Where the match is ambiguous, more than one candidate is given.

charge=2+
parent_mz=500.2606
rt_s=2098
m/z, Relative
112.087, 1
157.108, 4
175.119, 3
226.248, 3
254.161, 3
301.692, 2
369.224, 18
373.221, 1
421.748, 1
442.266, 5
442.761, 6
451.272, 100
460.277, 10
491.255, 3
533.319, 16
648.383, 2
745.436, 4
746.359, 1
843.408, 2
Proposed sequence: RPPLS[+79.9663]PPR
Assignment confidence: high, 99%
Mass error: +0.4 ppm | Matched intensity: 85% | Order taken from the database: P3-S5
What each peak is: 451.272 = p-H3PO4^2 | 369.224 = y3 | 533.319 = b5-H3PO4 | 745.436 = y7-H3PO4 | 157.108 = y1-H2O | 491.255 = p-H2O^2 | 254.161 = b2 | 175.119 = y1 | 648.383 = y6-H3PO4 | 843.408 = y7 | 373.221 = y7-H3PO4^2 | 112.087 = imm R-NH3 | 746.359 = y6

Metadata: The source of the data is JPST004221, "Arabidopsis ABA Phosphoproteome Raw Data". Sample organism: Arabidopsis thaliana. Experimental condition: strain: Col-0; genotype: wild type; material: root; treatment: abscisic acid (ABA); dose: 50 µM; time: 0 min; extract: phosphopeptide enrichment (HAMMOC). Protease: trypsin. MS instrument: Q Exactive | fragmentation: HCD.